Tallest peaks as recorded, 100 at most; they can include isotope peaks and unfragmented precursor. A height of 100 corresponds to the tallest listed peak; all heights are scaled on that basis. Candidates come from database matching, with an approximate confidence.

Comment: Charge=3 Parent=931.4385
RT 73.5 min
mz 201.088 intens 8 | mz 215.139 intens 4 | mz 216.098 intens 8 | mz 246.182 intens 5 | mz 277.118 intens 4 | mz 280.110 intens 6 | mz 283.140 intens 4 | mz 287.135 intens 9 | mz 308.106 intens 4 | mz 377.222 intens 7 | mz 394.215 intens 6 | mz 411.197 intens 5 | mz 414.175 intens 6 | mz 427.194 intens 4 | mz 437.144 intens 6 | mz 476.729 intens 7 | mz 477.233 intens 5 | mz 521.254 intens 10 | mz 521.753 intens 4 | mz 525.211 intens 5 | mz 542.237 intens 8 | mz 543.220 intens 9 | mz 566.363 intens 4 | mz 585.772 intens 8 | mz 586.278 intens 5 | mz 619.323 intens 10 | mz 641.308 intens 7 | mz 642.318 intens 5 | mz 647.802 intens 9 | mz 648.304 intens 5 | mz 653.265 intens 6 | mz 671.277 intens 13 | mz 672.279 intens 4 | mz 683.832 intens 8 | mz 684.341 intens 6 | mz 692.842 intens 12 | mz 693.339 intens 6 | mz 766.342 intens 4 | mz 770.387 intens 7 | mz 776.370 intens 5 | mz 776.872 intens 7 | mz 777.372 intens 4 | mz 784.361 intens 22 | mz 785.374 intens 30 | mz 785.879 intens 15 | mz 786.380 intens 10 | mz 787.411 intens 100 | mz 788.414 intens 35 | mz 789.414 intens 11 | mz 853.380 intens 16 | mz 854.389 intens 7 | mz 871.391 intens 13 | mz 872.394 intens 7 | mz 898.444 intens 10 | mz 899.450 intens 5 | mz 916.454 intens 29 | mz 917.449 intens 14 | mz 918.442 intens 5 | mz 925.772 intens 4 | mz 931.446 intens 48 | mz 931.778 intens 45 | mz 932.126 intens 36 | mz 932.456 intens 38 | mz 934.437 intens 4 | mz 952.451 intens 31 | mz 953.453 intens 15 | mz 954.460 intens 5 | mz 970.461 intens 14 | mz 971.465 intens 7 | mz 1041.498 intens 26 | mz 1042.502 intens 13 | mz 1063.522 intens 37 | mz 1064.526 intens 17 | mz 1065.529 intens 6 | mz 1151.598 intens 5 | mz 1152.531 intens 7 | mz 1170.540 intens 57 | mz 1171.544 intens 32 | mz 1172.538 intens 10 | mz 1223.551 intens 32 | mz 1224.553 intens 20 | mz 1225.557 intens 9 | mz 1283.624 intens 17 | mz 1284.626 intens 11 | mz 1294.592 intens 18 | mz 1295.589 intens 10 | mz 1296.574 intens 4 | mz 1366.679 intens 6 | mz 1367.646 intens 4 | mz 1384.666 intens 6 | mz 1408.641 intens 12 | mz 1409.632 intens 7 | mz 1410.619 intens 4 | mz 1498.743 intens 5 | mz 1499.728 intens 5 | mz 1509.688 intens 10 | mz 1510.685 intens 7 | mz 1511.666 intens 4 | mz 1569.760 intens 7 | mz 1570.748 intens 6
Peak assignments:
- y7, 787.411
- b10, 1170.540
- y9, 1063.522
- y7 isotope, 788.414
- y10, 1223.551
- b10 isotope, 1171.544
- b8-H2O, 952.451
- b14++, 785.374
- y8, 916.454
- b9, 1041.498
- b6, 784.361
- y10 isotope, 1224.553
- y11, 1294.592
- b11, 1283.624
- y9 isotope, 1064.526
- b7-H2O, 853.380
- b8-H2O isotope, 953.453
- b14++ isotope, 785.879
- b8, 970.461
- b7, 871.391
- b9 isotope, 1042.502
- b5, 671.277
- y12, 1408.641
- b12++, 692.842
- b11 isotope, 1284.626
- y7 2nd isotope, 789.414
- y13, 1509.688
- b14++ 2nd isotope, 786.380
- y8-H2O, 898.444
- b9++, 521.254
- y11 isotope, 1295.589
- b10 2nd isotope, 1172.538
- y5, 619.323
- y10 2nd isotope, 1225.557
- int(TNA), 287.135
- y11++, 647.802
- b4, 543.220
- int(PANQM), 542.237
- b12-H2O++, 683.832
- b10++, 585.772
- int(AE), 201.088
- int(TN), 216.098
- y3, 377.222
- y12 isotope, 1409.632
- int(PANQMV), 641.308
- b10-H2O, 1152.531
- b8-H2O++, 476.729
- y13 isotope, 1510.685
- b7-H2O isotope, 854.389
- b14-NH3++, 776.872
- b7 isotope, 872.394
- y7-NH3, 770.387
- b8 isotope, 971.465
- b14, 1569.760
- y7++, 394.215
- b12, 1384.666
- y9 2nd isotope, 1065.529
- b3, 414.175
- b5-H2O, 653.265
- int(C[Carbamidomethyl]F-CO), 280.110
- b12-H2O, 1366.679
- b12++ isotope, 693.339
- y8-H2O isotope, 899.450
- int(PANQ), 411.197
- y2, 246.182
- b8-H2O 2nd isotope, 954.460
- b10++ isotope, 586.278
- b4-H2O, 525.211
- b14-H2O++, 776.370
- y11++ isotope, 648.304
- b8-H2O++ isotope, 477.233
- int(C[Carbamidomethyl]F), 308.106
- b14-NH3++ isotope, 777.372
- b2, 277.118
- b9++ isotope, 521.753
- int(PAN), 283.140
- b6-H2O, 766.342
- b12-NH3, 1367.646
- b7-H2O++, 427.194
- b5 isotope, 672.279
- int(IT), 215.139
- prec-NH3+++, 925.772
Match: [Acetyl]-AYHEQLSVAEITNAC[Carbamidomethyl]FEPANQMVK
Assignment confidence: very likely
Formula: C121H186N32O40S2
Mass error: -0.3 ppm
Explained intensity: 81%
Order taken from the database: A1-Y2, P18-A19, N20-Q21, V23-K24

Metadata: Sample from Mus musculus. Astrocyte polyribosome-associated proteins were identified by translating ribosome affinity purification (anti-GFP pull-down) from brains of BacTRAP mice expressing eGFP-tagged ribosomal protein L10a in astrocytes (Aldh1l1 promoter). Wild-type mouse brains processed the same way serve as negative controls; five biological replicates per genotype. For digestion, trypsin was used. Acquired on Q Exactive HF with HCD.